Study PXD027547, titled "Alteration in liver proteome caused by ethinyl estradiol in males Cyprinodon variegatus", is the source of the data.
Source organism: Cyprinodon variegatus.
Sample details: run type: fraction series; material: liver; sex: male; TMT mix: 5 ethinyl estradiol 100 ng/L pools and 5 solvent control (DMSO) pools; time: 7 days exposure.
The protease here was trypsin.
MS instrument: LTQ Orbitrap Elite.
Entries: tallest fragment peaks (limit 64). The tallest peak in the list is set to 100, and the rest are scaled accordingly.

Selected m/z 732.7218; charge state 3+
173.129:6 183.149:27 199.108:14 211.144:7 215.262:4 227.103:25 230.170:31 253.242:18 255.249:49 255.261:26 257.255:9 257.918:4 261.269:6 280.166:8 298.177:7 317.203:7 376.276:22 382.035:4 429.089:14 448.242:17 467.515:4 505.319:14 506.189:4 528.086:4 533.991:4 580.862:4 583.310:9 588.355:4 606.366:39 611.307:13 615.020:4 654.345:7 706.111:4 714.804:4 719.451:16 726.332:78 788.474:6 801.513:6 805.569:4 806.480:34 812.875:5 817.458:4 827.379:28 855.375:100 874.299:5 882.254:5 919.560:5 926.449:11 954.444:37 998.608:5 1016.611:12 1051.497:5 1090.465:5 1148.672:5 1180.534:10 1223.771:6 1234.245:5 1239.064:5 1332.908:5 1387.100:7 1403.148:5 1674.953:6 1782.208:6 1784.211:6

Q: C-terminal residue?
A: Lysine [K].

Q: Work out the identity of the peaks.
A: PL-CO internal (183.149), PE-CO internal (199.108), PL internal (211.144), PE internal (227.103), whole tag (230.170), PLS-H2O internal (280.166), PLS internal (298.177), b1 (317.203), y1 (376.276), b2 (448.242), y2 (505.319), a3 (583.310), y3-H2O (588.355), y3 (606.366), b3 (611.307), y4 (719.451), b4 (726.332), y5-H2O (788.474), y5 (806.480), a5 (827.379), b5 (855.375), y6 (919.560), a6 (926.449), b6 (954.444), y7-H2O (998.608), y7 (1016.611), b7 (1051.497), b8 (1180.534)

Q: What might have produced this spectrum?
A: (tmt)-SMYDEVPEPLSLTEK(tmt) - firm, 99%

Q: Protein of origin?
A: Bifunctional purine biosynthesis protein ATIC (A0A3Q2CR96), residues 509 to 523; the same sequence is also encoded elsewhere (other genes: 1).